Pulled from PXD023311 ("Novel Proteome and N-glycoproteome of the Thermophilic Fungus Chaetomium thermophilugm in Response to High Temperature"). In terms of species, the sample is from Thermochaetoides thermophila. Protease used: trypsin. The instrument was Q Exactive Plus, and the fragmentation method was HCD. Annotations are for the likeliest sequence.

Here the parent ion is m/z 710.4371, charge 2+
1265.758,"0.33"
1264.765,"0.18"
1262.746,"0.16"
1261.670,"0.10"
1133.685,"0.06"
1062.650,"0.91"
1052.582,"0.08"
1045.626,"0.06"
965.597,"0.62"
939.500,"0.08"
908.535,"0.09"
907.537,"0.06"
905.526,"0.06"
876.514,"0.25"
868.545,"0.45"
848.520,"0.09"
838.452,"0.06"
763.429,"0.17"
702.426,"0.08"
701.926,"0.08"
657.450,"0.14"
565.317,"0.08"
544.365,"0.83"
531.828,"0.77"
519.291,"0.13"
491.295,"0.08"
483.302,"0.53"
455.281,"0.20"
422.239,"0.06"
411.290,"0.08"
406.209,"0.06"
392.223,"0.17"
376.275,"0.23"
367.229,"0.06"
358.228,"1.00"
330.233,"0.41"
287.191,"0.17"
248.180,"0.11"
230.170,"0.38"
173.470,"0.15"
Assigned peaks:
376.28 y1
544.37 y3
657.45 y4
868.55 y6
965.60 y7
483.30 y7²⁺
1062.65 y8
531.83 y8²⁺
1133.69 y9
287.19 b1
358.23 b2
455.28 b3
763.43 b6
876.51 b7
1045.63 y8-NH3
330.23 a2
848.52 a7
701.93 p-NH3²⁺
406.21 PPPN internal
422.24 PPNL internal
519.29 PPPNL internal
230.17 whole tag
702.43 p-NH3²⁺ 13C
Shortlist:
1. (tmt)-GAPPPNLPAK(tmt), 0.99
Modified residues: a TMT 6/10/11-plex tag on the N-terminus and a TMT 6/10/11-plex tag on K10
Formula: C60[13C]8H112N14[15N]2O16
Monoisotopic mass: 1418.8651 Da
Precursor error: -3.9 ppm
Matched intensity: 80%
Backbone bonds with an ion: 7 of 9
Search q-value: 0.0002
Protein: U2 small nuclear ribonucleoprotein B'-like protein (CTHT_0054050, G0SBL9)
Protein positions: 5-14
Neutral mass: 1418.860 Da